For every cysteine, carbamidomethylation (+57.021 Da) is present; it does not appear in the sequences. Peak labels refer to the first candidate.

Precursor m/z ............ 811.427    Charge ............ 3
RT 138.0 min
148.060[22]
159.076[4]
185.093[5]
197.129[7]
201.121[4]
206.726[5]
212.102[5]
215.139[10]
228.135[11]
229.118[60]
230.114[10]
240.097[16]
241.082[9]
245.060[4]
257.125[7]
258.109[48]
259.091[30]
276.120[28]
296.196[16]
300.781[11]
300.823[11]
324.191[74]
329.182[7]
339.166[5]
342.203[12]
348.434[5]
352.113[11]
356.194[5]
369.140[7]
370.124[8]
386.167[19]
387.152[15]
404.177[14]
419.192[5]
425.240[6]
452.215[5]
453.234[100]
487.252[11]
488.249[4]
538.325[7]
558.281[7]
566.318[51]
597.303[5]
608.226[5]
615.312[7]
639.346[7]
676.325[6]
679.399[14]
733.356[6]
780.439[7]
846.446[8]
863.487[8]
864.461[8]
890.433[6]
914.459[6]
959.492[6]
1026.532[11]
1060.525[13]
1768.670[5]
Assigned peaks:
- 148.060: y1
- 159.076: int. AS
- 197.129: a2
- 201.121: int. VE-CO
- 212.102: int. TQ-H2O
- 215.139: int. LT
- 228.135: int. QV
- 229.118: int. VE
- 230.114: int. TQ
- 257.125: int. QQ
- 258.109: y2-H2O
- 259.091: y2-NH3
- 276.120: y2
- 296.196: a3
- 324.191: b3
- 329.182: int. TQV
- 342.203: int. IVE
- 356.194: int. QVQ
- 386.167: y3-H2O
- 387.152: y3-NH3
- 404.177: y3
- 425.240: a4
- 453.234: b4
- 538.325: a5
- 566.318: b5
- 679.399: b6
- 863.487: b8-H2O
- 1060.525: y10
Proposed sequence: [-17.0265]-QIVEILTTYASAVGIGTTQVQQE
Confidence: high
Formula: C107H174N26O38
Cleavages seen: 8 of 22
Protein match: MICOS complex subunit MIC60 (Immt, A0A8I6A9C1)
Precursor neutral mass: 2431.259 Da
Order not shown by the fragments: Q1-V3, T7-V13, G14-V20

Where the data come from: Sample origin: Rattus norvegicus. Experimental condition: strain: Sprague-Dawley; material: liver; treatment: none (standard diet alone); dose: 0 mg/kg body weight; medium: standard diet; time: 12 weeks. The digesting enzyme was trypsin. Acquisition details: instrument Q Exactive, fragmentation HCD.